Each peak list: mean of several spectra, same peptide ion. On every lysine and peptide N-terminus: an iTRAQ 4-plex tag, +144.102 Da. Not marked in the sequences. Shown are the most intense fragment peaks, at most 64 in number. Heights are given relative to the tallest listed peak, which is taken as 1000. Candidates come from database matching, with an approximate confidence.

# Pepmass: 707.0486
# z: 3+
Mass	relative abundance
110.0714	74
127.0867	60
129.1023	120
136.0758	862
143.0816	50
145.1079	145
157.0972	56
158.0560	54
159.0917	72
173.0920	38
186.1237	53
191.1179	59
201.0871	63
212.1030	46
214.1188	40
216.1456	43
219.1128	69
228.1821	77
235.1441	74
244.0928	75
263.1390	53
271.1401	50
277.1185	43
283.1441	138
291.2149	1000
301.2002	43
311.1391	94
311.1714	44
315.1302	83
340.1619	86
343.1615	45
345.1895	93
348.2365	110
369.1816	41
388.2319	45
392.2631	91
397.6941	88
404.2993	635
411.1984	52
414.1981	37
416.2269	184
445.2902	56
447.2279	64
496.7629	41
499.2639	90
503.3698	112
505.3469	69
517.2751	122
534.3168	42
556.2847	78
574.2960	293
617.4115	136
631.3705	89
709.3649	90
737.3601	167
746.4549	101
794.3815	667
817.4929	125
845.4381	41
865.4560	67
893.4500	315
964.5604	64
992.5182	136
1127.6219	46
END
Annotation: 291.21 -> y1 +K, 404.30 -> y2 +L, 503.37 -> y3 +V, 617.41 -> y4 +N, 746.45 -> y5 +E, 817.49 -> y6 +A, 964.56 -> y7 +F, 1127.62 -> y8 +Y, 216.15 -> b1 +A, 345.19 -> b2 +E, 416.23 -> b3 +A, 517.28 -> b4 +T, 574.30 -> b5 +G, 737.36 -> b6 +Y, 794.38 -> b7 +G, 893.45 -> b8 +V, 992.52 -> b9 +V, 499.26 -> b4-H2O, 556.28 -> b5-H2O, 388.23 -> a3, 709.36 -> a6, 865.46 -> a8, 129.10 -> internal GV-CO, 157.10 -> internal GV, 173.09 -> internal AT, 186.12 -> internal NV-CO, 191.12 -> internal FA-CO, 201.09 -> internal EA, 214.12 -> internal NV, 219.11 -> internal FA, 235.14 -> internal VY-CO, 244.09 -> internal EN, 263.14 -> internal VY, 283.14 -> internal YF-CO, 311.14 -> internal YF, 315.13 -> internal AEN, 343.16 -> internal ENV, 414.20 -> internal AENV, 136.08 -> imm Y, 145.11 -> cleaved tag
Peptide: AEATGYGVVYFAENVLK (99%)
Mods: only the fixed ones
Share of listed intensity explained: 82%
Backbone bonds with an ion: 16 of 16
Order taken from the database: none

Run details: The sample comes from Plasmodium falciparum. The technique used to fragment the peptides was HCD.